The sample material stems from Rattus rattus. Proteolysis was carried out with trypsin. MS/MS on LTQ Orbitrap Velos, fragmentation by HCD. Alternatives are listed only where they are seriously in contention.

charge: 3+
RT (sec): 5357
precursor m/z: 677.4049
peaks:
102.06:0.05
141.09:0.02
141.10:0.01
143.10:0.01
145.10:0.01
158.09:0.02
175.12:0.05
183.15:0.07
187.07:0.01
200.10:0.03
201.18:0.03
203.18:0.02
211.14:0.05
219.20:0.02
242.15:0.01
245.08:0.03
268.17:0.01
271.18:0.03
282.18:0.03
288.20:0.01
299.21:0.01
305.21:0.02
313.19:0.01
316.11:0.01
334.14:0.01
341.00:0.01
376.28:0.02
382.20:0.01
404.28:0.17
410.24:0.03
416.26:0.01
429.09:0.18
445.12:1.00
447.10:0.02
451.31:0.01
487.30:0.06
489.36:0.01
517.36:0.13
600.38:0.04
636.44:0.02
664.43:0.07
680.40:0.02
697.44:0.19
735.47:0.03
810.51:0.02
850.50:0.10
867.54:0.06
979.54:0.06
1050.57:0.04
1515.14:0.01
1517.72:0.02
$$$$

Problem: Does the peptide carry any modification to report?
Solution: Yes, modified as follows: an iTRAQ 8-plex tag on the N-terminus.

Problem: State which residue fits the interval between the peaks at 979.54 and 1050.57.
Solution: The distance between the peaks is 71.03, which fits the residue mass of alanine (A), 71.04.

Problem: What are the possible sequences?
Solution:
  [iTRAQ8plex]-VLFADEALGLPLAQLR | 0.99

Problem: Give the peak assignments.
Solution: y6 697.44; b1 404.28; b2 517.36; b5 850.50; b3 664.43; y8 867.54; y4 487.30; b6 979.54; y1 175.12; Imm-E 102.06; y5 600.38; b7 1050.57; int. PLA 282.18; int. PLAQ 410.24; y2-NH3 271.18; b4 735.47; y6-NH3 680.40; a1 376.28; intact tag 305.21; a3 636.44; y7 810.51; y1-NH3 158.09; int. ALG 242.15; y2 288.20; int. LAQ 313.19; y3 416.26; int. ADE 316.11; int. FAD 334.14; int. GLP 268.17; a2 489.36

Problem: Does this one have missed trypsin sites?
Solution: None.

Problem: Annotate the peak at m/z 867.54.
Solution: The peak at m/z 867.54 is the ion y8, which here means the last 8 residues (GLPLAQLR), charge 1+.